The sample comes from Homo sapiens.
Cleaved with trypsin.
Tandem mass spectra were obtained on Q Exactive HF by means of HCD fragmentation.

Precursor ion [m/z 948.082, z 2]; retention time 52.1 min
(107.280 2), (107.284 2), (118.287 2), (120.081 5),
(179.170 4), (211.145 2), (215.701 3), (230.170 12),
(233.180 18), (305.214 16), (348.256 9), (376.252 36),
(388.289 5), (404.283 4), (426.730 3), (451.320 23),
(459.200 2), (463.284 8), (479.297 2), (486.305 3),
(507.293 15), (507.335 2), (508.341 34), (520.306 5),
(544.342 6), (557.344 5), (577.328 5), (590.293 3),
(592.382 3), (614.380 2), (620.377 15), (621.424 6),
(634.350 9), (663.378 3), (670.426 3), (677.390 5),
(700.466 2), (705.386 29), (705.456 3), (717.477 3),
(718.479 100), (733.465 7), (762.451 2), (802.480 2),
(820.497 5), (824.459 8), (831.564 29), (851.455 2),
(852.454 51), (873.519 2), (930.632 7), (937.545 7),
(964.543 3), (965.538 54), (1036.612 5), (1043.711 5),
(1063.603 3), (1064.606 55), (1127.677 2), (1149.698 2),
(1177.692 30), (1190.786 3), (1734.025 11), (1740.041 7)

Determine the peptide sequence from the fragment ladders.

The precursor at m/z 948.082 with charge 2+ has a neutral mass of 1894.149 Da.

Take water plus a proton (19.018) as the start and read the y series from the C-terminus:
y1 451.320: +432.302 = K(+304.21)
y2 508.341: +57.021 = G
y3 621.424: +113.083 = L/I
y4 718.479: +97.055 = P
y5 831.564: +113.085 = L/I
y6 930.632: +99.068 = V
y7 1043.711: +113.079 = L/I
y8 1190.786: +147.075 = F
What remains between the final y ion and the whole peptide (MH+)? 704.37 = a gap of unknown composition

With a proton (1.007) as the starting point, the b ladder from the N-terminus reads:
b1 376.252: +375.245 = A with the terminal +304.21
b2 463.284: +87.032 = S
b3 520.306: +57.022 = G
b4 577.328: +57.022 = G
b5 634.350: +57.022 = G
b6 705.386: +71.036 = A
b7 852.454: +147.068 = F
b8 965.538: +113.084 = L/I
b9 1064.606: +99.068 = V
b10 1177.692: +113.086 = L/I

The matching peptide is (+304.21)-ASGGGAFLVLPLGK(+304.21); 1894.154 Da is its calculated mass. The mass differences alone cannot distinguish L from I.

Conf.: confident, 99%
Interpreted peaks:
- y1+, 451.320
- y2+, 508.341
- y3+, 621.424
- y4+, 718.479
- y5+, 831.564
- y6+, 930.632
- y7+, 1043.711
- y8+, 1190.786
- b1+, 376.252
- b2+, 463.284
- b3+, 520.306
- b4+, 577.328
- b5+, 634.350
- b6+, 705.386
- b7+, 852.454
- b8+, 965.538
- b9+, 1064.606
- b10+, 1177.692
- y4-H2O+, 700.466
- a1+, 348.256
- a6+, 677.390
- a7+, 824.459
- a8+, 937.545
- a9+, 1036.612
- a10+, 1149.698
- int LP, 211.145
- imm F, 120.081
- intact tag, 305.214